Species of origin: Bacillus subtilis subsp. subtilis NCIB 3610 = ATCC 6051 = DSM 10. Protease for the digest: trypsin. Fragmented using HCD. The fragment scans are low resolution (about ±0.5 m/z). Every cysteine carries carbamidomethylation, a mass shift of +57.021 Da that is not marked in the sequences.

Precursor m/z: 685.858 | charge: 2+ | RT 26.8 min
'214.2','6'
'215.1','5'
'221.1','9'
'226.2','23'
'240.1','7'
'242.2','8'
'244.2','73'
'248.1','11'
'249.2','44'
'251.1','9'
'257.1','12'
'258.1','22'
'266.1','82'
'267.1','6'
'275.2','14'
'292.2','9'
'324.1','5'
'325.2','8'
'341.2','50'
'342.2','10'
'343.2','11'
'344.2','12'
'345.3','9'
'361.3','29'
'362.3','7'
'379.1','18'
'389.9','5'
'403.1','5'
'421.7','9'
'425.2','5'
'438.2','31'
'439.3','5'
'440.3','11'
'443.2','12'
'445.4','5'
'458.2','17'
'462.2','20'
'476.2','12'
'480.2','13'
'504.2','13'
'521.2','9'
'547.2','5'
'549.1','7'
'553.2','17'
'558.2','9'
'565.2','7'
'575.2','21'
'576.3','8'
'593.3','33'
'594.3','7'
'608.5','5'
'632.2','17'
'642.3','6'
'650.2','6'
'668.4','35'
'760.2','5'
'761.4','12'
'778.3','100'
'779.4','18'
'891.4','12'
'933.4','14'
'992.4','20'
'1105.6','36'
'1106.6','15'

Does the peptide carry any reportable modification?
Nope.

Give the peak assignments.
[(248.1, "b2-H2O"), (257.1, "y2-H2O"), (258.1, "y2-NH3"), (266.1, "b2"), (275.2, "y2"), (341.2, "y5++"), (361.3, "b3-H2O"), (379.1, "b3"), (389.9, "y6++"), (438.2, "y3"), (439.3, "y3 13C"), (462.2, "b4-H2O"), (480.2, "b4"), (553.2, "y4"), (565.2, "a5"), (575.2, "b5-H2O"), (593.3, "b5"), (594.3, "b5 13C"), (778.3, "y6"), (779.4, "y6 13C"), (891.4, "y7"), (933.4, "b8"), (992.4, "y8"), (1105.6, "y9"), (1106.6, "y9 13C")]

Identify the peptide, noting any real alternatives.
HQLTLPQDYQK
Assignment confidence: 99%
Also possible: none in contention

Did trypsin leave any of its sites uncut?
It has none.

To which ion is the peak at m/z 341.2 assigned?
The identity of the m/z 341.2 peak is y5++: the last 5 residues (QDYQK), charge 2+.